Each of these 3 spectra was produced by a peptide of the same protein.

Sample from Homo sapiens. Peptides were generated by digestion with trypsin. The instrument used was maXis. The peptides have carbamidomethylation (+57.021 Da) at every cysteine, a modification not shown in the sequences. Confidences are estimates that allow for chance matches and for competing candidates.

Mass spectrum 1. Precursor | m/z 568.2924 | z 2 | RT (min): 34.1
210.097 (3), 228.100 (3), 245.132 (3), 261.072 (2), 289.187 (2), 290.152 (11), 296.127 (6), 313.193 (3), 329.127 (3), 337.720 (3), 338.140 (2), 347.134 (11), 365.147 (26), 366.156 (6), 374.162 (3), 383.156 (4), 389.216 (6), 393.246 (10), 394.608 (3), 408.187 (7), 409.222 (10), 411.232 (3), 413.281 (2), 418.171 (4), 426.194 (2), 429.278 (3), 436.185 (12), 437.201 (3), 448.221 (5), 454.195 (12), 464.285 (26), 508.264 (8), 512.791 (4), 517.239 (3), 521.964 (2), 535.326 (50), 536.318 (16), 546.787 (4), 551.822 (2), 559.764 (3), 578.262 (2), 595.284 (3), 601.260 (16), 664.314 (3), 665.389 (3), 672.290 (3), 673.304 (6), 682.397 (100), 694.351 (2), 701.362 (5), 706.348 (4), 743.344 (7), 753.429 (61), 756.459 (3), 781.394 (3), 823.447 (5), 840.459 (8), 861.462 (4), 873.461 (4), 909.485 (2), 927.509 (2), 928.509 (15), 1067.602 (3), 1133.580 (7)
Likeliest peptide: [-17.0265]-QPSSAFAAFVK [99%]
Annotation:
y6: 682.397
y7: 753.429
y5: 535.326
y4: 464.285
b4-H2O: 365.147
b6: 601.260
b5: 454.195
b5-H2O: 436.185
internal AFA: 290.152
y3: 393.246
y8: 840.459
b8: 743.344
internal AAFV: 389.216
b3: 296.127
y8-NH3: 823.447
b4: 383.156
b7: 672.290
y9-H2O: 909.485
y9: 927.509

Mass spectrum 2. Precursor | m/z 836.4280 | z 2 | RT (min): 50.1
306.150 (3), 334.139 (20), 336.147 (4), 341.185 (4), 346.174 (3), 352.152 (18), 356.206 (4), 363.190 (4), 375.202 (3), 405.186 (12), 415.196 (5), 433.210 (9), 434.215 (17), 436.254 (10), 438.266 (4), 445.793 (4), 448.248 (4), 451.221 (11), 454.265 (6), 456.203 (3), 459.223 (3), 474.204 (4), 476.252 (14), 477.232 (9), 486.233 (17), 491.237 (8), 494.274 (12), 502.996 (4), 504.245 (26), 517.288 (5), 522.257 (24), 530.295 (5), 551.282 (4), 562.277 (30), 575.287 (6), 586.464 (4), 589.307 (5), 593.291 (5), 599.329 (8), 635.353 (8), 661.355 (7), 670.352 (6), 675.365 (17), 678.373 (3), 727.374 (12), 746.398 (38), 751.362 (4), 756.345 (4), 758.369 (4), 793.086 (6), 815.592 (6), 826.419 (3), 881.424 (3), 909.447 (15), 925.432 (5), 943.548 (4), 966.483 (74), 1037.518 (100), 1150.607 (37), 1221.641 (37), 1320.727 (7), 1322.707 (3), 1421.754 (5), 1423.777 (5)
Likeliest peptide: SYTVAIAGYALAQMGR [99%]
Annotation:
y10: 1037.518
y9: 966.483
y7: 746.398
y12: 1221.641
y11: 1150.607
y5: 562.277
b5-H2O: 504.245
b5: 522.257
b3-H2O: 334.139
b3: 352.152
y6: 675.365
y8: 909.447
b4: 451.221
b4-H2O: 433.210
y4: 491.237
y13: 1320.727
y14: 1421.754

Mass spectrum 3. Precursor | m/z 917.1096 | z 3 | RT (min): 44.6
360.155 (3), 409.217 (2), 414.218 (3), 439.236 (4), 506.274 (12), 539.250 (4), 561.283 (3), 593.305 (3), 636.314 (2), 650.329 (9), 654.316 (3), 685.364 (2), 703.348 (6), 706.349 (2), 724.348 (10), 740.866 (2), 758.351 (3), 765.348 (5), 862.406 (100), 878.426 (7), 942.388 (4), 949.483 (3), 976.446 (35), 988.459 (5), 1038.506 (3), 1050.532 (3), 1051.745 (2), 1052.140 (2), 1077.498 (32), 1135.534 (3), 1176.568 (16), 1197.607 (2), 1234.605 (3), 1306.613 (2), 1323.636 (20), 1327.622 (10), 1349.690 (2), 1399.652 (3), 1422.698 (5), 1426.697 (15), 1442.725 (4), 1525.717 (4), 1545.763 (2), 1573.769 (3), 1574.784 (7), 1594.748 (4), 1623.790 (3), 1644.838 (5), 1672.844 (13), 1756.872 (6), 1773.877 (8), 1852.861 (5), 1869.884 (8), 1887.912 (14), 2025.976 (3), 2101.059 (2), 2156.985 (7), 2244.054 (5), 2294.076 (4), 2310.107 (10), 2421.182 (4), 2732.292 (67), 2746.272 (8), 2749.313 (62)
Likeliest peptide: YFKPGMPFDLMVFVTNPDGSPAYR [99%]
Annotation:
y8: 862.406
p: 2749.313
y9: 976.446
y10: 1077.498
y12: 1323.636
y11: 1176.568
b12: 1426.697
b16: 1887.912
b14: 1672.844
y4: 506.274
b6: 724.348
b11: 1327.622
y6: 650.329
b15: 1773.877
b16-H2O: 1869.884
b15-H2O 2+: 878.426
b19: 2156.985
y13-NH3 2+: 703.348
b15-NH3: 1756.872
y7: 765.348
a14: 1644.838
b20: 2244.054
y13: 1422.698
y10 2+: 539.250
y22-H2O: 2421.182
y21-NH3: 2294.076
b3: 439.236
b5: 593.305
internal PFD: 360.155
y18: 2025.976
internal KPGM: 414.218
b13: 1573.769
b6-H2O: 706.349
y12-NH3: 1306.613
a13: 1545.763
y3: 409.217

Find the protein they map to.
Complement C3 (C3, P01024).